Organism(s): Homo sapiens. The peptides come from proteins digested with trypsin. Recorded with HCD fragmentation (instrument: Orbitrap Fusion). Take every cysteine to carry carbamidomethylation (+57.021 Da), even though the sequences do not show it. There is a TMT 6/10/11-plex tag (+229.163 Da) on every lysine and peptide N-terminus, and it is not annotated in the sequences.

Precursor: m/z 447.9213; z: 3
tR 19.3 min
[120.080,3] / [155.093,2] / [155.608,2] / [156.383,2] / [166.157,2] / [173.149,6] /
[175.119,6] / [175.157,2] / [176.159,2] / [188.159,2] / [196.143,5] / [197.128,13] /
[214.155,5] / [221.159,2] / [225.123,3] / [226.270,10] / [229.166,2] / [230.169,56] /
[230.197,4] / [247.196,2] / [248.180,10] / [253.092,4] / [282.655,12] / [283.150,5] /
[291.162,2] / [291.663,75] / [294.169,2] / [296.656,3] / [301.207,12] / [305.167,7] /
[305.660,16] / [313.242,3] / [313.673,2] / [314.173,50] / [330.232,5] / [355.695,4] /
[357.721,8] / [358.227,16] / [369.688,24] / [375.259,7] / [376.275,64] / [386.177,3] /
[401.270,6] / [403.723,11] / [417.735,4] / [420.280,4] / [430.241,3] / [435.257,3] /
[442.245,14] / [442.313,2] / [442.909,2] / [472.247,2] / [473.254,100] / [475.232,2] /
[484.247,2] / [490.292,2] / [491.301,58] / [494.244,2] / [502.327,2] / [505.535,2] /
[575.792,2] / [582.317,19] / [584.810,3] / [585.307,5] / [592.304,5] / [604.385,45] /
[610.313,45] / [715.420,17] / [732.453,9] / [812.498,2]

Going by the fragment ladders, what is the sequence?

Neutral mass 1340.742 Da (precursor m/z 447.9213, 3+).

With water plus a proton (19.018) as the starting point, the y ladder from the C-terminus reads:
y1 376.275: +357.257 = K(+229.16)
y2 491.301: +115.026 = D
y3 604.385: +113.084 = L/I
Between the last y ion and the whole peptide (MH+): 737.36 = a gap that this step does not resolve

The b series goes from the N-terminus, and its starting value is a proton (1.007):
b1 358.227: +357.220 = Q with the terminal +229.16
b2 473.254: +115.027 = D
b3 610.313: +137.059 = H

The complement of y 604.385 lies 128.06 from b 610.313: Q

The peptide comes out as QDHQLDK, calculated mass 1340.745 Da. The mass differences alone cannot distinguish L from I.

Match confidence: 0.99
Peaks accounted for:
b2: 473.254
y1: 376.275
y2: 491.301
cleaved tag: 230.169
b3: 610.313
y3: 604.385
b4^2+: 369.688
a3: 582.317
y4-NH3: 715.420
b1: 358.227
b3^2+: 305.660
parent-NH3^3+: 442.245
y4-H2O^2+: 357.721
a1: 330.232
b3-H2O: 592.304
internal DH: 253.092
b3-H2O^2+: 296.656
y5^2+: 435.257
b6-NH3^2+: 475.232